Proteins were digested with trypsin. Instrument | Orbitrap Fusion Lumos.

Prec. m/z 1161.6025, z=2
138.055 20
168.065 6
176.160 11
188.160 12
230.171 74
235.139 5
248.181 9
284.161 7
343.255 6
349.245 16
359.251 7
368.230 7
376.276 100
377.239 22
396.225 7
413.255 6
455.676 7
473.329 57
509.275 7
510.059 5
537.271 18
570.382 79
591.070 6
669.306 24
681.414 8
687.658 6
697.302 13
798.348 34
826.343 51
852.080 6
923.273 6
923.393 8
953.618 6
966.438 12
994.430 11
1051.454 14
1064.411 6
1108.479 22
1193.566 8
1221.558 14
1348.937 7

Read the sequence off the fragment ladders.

The precursor, m/z 1161.6025 with charge state 2+, has neutral mass 2321.190 Da.

With water plus a proton (19.018) as the starting point, the y ladder from the C-terminus reads:
y1 376.276: +357.258 = K(+229.16)
y2 473.329: +97.053 = P
y3 570.382: +97.053 = P
Beyond the last y ion, up to the whole peptide (MH+): 1751.82 = residues not identified by this step

b series | from N-terminus | start H+ (1.007):
b1 377.239: +376.232 = F with the terminal +229.16
b2 537.271: +160.032 = C(+57.02)
b3 697.302: +160.031 = C(+57.02)
b4 826.343: +129.041 = E
b5 923.393: +97.050 = P
b6 994.430: +71.037 = A
b7 1051.454: +57.024 = G
b8 1108.479: +57.025 = G
b9 1221.558: +113.079 = L/I

Given the precursor mass, the b ion at 1221.558 and the y ion at 570.382 break bonds that are 531.26 apart: residues not identified by this step

So far the sequence reads [+229.1629]-FC[+57.0215]C[+57.0215]EPAGGL<gap 531.26>PPK[+229.1629], with masses in place of the unread parts. I and L are not distinguished.

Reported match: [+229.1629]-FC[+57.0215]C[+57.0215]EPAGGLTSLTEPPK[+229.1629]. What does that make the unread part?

- TSLTE: calculated 531.254, observed 531.26
The whole peptide comes to 2321.180 Da, against 2321.190 measured.

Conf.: very strong, 99%
Labelled peaks: 230.171: tag ion, 349.245: a1, 359.251: y1-NH3, 376.276: y1, 377.239: b1, 396.225: int PAGGL, 473.329: y2, 509.275: a2, 537.271: b2, 570.382: y3, 669.306: a3, 681.414: y4-H2O, 697.302: b3, 798.348: a4, 826.343: b4, 923.393: b5, 966.438: a6, 994.430: b6, 1051.454: b7, 1108.479: b8, 1193.566: a9, 1221.558: b9